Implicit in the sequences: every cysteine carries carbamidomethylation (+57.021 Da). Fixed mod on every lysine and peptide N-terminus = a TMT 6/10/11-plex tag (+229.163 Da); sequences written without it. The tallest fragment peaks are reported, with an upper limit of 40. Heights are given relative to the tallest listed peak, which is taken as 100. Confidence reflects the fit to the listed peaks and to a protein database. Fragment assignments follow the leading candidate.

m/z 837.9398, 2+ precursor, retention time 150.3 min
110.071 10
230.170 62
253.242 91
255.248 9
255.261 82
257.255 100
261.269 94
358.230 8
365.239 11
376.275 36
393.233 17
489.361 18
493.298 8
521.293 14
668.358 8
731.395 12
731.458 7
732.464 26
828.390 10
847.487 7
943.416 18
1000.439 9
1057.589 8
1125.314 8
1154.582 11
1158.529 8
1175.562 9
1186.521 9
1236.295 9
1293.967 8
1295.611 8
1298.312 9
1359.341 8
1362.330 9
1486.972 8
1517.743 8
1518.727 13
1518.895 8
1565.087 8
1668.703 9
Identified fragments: 376.275 [y1+ +K]; 489.361 [y2+ +I]; 732.464 [y4+ +GW]; 847.487 [y5+ +N(deam)]; 1154.582 [y7+ +FC]; 393.233 [b1+ +Y]; 521.293 [b2+ +Q]; 668.358 [b3+ +F]; 828.390 [b4+ +C]; 943.416 [b5+ +N(deam)]; 1000.439 [b6+ +G]; 1186.521 [b7+ +W]; 365.239 [a1+]; 493.298 [a2+]; 1158.529 [a7+]; 230.170 [tag ion]
Candidate peptides:
1. YQFCN(deam)GWIK [very strong, 99%]
Mods: deamidation on N5
Calculated mass: 1673.8641 Da
Precursor error: +0.5 ppm
Share of listed intensity explained: 33%
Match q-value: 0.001
Measured neutral mass: 1673.865 Da

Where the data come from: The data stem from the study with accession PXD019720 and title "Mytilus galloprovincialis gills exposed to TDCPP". Sample origin: Mytilus galloprovincialis. Sample conditions: run type: fraction series; material: gills; mixed conditions: control, solvent control (acetone) and TDCPP 10 µg/L at 7 and 28 days; extract: high pH reversed-phase peptide fraction; fraction: fraction 6. Peptides were produced with trypsin as the protease. The instrument was LTQ Orbitrap Elite.